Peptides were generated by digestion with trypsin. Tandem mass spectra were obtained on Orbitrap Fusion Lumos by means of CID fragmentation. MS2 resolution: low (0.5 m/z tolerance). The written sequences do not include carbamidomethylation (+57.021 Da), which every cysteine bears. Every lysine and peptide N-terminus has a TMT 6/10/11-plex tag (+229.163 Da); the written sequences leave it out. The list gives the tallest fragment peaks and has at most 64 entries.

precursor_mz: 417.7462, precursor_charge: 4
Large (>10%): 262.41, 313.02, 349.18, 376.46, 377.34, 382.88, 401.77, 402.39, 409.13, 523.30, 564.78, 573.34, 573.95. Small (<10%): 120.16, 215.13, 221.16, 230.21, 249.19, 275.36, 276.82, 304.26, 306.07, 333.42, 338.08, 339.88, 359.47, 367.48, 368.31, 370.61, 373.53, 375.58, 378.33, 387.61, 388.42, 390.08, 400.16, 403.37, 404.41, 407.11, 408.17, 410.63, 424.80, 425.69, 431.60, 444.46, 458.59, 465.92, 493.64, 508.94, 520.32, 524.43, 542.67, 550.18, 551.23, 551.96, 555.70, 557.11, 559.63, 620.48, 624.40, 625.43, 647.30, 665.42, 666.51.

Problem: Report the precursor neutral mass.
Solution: 1666.956 Da [(m/z − 1.00728) × 4].

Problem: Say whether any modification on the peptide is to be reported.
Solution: No modification to report.

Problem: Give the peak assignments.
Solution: 376.46 [y1+ +K], 523.30 [y2+ +F], 624.40 [y3+ +T], 313.02 [y3++], 665.42 [b4+], 401.77 [b5++ +H], 458.59 [b6++ +L], 349.18 [b7+++ +E], 573.34 [b8++ +T], 382.88 [b8+++], 262.41 [y2++ or b5-H2O+++], 120.16 [imm. F], 377.34 [y1+ iso1]

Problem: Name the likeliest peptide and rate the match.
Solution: GQHLHLETFK (prob. 95%)

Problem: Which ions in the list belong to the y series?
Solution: y1, y2 and y3.